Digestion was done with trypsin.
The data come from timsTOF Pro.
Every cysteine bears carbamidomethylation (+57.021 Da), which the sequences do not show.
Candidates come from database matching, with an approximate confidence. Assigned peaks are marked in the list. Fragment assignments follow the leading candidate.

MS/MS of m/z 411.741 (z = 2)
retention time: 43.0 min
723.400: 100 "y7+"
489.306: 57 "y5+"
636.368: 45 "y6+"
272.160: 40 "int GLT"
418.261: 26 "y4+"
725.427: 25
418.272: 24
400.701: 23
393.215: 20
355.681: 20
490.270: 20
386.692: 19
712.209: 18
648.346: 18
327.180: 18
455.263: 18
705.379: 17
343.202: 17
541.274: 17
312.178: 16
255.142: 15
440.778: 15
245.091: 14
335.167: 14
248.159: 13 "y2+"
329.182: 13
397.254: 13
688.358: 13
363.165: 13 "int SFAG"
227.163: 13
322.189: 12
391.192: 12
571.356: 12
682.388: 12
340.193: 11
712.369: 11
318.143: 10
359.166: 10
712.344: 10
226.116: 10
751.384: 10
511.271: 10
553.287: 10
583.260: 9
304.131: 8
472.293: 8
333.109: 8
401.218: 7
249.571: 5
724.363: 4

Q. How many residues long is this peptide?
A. 8 residues.

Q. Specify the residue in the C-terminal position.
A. Lysine, i.e. K.

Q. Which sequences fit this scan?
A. VSFAGLTK (secure)

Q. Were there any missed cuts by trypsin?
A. No missed cleavages.

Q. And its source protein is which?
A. Ribosomal large subunit pseudouridine synthase B (SAMN05444388_101561, A0A1M5GUI8), residues 273 to 280.

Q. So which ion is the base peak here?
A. Peak at m/z 723.400, assigned y7+: the last 7 residues (SFAGLTK), charge 1+.

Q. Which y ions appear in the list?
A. y2, y4, y5, y6 and y7.